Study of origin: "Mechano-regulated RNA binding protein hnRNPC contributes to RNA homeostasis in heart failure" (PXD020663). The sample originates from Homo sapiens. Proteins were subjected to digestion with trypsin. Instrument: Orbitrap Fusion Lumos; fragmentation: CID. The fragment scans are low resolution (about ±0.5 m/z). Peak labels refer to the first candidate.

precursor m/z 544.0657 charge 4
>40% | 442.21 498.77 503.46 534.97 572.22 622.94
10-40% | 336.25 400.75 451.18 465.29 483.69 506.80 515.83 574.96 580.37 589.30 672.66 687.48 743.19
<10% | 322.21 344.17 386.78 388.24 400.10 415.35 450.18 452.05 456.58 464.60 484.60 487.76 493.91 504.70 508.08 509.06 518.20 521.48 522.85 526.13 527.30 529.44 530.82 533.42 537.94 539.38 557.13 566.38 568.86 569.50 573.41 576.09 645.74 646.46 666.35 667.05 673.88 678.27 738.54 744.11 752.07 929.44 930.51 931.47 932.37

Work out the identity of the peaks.
336.25 = b3(2+) | 400.75 = b4(2+) | 442.21 = b1 | 451.18 = y1 | 452.05 = y1 13C | 465.29 = b5(2+) | 498.77 = y3(2+) | 506.80 = b6-18(2+) | 515.83 = b6(2+) | 580.37 = b7-18(2+) | 589.30 = b7(2+) | 622.94 = y5(2+) | 645.74 = b8(2+) | 687.48 = y6(2+) | 743.19 = y7-18(2+) | 752.07 = y7(2+) | 929.44 = b5

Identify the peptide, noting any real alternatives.
[+304.2071]-HDNEETFLK[+304.2071]K[+304.2071], 99%